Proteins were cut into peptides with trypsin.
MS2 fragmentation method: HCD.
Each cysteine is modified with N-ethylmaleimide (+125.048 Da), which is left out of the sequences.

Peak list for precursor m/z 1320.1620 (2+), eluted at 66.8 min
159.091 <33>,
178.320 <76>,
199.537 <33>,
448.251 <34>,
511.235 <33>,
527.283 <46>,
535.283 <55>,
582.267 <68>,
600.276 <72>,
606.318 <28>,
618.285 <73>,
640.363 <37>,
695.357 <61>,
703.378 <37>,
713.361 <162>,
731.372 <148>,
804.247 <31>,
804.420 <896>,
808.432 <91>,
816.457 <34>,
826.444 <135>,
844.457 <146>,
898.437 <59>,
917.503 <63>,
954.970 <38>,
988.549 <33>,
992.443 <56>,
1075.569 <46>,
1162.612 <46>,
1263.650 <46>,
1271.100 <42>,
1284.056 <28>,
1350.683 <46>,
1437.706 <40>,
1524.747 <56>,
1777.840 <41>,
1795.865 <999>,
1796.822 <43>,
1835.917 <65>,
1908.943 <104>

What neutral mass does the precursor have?
M = (m/z − 1.00728) × 2 = 2638.309 Da.

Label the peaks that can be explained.
1795.865: y19 | 804.420: y8 | 713.361: b7-H2O | 731.372: b7 | 844.457: b8 | 826.444: b8-H2O | 1908.943: y20 | 1835.917: b19 | 917.503: y9 | 898.437: y19²⁺ | 1524.747: y16 | 535.283: y5 | 1075.569: y11 | 1162.612: y12 | 1350.683: y14 | 1263.650: y13 | 1777.840: y19-H2O | 1437.706: y15 | 954.970: y20²⁺ | 703.378: a7 | 816.457: a8 | 448.251: y4 | 159.091: Imm-W | 988.549: y10 | 606.318: y6

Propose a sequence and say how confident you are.
* LSAWTTALPSSSSSTSSAIPTASSSVR (99%)

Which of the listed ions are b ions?
b7, b8 and b19.